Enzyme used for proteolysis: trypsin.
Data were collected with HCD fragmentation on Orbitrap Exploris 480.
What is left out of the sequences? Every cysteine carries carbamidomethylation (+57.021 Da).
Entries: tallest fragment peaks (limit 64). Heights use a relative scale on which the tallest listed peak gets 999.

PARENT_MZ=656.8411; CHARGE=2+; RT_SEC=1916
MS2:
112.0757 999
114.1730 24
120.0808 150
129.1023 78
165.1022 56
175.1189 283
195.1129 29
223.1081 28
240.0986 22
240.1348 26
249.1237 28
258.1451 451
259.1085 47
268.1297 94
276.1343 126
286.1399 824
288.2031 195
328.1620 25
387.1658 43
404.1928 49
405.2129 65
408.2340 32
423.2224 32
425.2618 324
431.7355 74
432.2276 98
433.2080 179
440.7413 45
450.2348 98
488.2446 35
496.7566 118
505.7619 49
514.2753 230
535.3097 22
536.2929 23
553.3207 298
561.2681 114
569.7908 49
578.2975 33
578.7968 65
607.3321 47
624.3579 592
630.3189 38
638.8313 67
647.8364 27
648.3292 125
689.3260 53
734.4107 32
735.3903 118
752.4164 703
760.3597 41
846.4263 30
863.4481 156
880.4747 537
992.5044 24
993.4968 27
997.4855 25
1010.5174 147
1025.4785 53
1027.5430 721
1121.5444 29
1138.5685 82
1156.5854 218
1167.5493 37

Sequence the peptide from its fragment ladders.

With a charge of 2+, the precursor at m/z 656.8411 amounts to 1311.668 Da as a neutral molecule.

y-ion series, C-terminus onward, starting at 19.018 (water plus a proton):
y1 175.1189: +156.1011 = R
y2 288.2031: +113.0842 = L/I
y3 425.2618: +137.0587 = H
y4 553.3207: +128.0589 = Q
y5 624.3579: +71.0372 = A
y6 752.4164: +128.0585 = Q
y7 880.4747: +128.0583 = Q
y8 1027.5430: +147.0683 = F
y9 1156.5854: +129.0424 = E
Delta (MH+ - last y): 156.09 = R

The match is REFQQAQHLR (calculated mass 1311.680 Da). The mass differences alone cannot distinguish L from I.

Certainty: good
Ion assignments: 175.12 (y1+) | 288.20 (y2+) | 425.26 (y3+) | 553.32 (y4+) | 624.36 (y5+) | 752.42 (y6+) | 880.47 (y7+) | 440.74 (y7++) | 1027.54 (y8+) | 514.28 (y8++) | 1156.59 (y9+) | 578.80 (y9++) | 1138.57 (b9+) | 569.79 (b9++) | 408.23 (y3-NH3+) | 535.31 (y4-H2O+) | 536.29 (y4-NH3+) | 607.33 (y5-NH3+) | 735.39 (y6-NH3+) | 863.45 (y7-NH3+) | 432.23 (y7-NH3++) | 1010.52 (y8-NH3+) | 505.76 (y8-NH3++) | 1121.54 (b9-NH3+) | 647.84 (parent-H2O++) | 648.33 (parent-NH3++) | 276.13 (internal-FQ) | 328.16 (internal-QQA) | 404.19 (internal-FQQ) | 120.08 (imm(F))